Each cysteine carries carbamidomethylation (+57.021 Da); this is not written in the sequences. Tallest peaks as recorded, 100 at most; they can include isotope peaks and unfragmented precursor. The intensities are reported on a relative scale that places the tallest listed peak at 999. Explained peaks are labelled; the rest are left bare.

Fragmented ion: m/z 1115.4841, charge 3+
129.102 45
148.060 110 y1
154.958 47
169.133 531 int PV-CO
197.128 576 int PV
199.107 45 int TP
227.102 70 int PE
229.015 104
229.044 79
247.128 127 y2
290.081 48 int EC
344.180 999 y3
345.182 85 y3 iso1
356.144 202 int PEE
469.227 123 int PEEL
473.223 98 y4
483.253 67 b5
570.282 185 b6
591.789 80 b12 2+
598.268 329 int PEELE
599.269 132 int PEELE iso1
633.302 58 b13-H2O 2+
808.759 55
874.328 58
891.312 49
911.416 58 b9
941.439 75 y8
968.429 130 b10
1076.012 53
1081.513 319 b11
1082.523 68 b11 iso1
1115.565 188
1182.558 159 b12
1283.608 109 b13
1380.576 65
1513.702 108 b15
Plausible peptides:
1. KGPAESPDEGITTTEGEGECEQTPEELEPVE	90%
Elemental formula: C137H214N34O61S
Theoretical neutral mass: 3343.4409 Da
Mass error: -3.1 ppm
From protein: Microtubule-associated protein 1B (MAP1B, P46821)
Location: 886-916
Observed mass: 3343.430 Da
Order taken from the database: K1-E5, P7-E9, T14-E15, G16-T23, P24-L27

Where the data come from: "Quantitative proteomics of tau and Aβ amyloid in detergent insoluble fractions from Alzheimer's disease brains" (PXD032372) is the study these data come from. The material is from Homo sapiens. The enzyme used for digestion was Lys-N. How were the spectra acquired? On Orbitrap Eclipse, using HCD.